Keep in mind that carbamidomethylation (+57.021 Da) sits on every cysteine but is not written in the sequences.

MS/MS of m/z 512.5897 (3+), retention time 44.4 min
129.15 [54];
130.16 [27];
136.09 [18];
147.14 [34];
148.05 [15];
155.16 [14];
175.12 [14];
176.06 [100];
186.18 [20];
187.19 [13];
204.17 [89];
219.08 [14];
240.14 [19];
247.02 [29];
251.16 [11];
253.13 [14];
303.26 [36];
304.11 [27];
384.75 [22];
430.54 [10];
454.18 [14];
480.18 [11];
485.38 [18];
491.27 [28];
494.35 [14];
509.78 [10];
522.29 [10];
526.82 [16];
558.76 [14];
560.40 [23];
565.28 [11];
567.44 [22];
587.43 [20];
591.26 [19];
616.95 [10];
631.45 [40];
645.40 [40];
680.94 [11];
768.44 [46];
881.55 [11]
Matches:
#1 [+27.9949]-M[+15.9949]AGVDHIHAGTVVGK, 0.90
Molecular formula: C65H106N20O21S
Precursor error: -5.8 ppm
Matched intensity: 65%
Bonds covered: 12 of 14
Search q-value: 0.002
Ion assignments: {"129.15": "y1-H2O", "147.14": "y1", "176.06": "b1", "186.18": "y2-H2O", "204.17": "y2", "219.08": "a2", "247.02": "b2", "303.26": "y3", "384.75": "y8²⁺ or b7²⁺", "485.38": "y5-H2O", "509.78": "y10²⁺", "560.40": "y6", "567.44": "y11²⁺", "616.95": "y12²⁺", "631.45": "y7", "645.40": "y13²⁺", "680.94": "y14²⁺", "768.44": "y8", "881.55": "y9"}

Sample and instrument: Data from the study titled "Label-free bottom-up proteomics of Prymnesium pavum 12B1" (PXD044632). The material is from Prymnesium parvum. Conditions of this sample: strain: 12B1; material: lyophilized cell pellet; extract: tryptic peptides (urea/SDS lysate). The digest was prepared with trypsin. Instrument and fragmentation method: Orbitrap Fusion, HCD. Fragment tolerance: 0.5 m/z.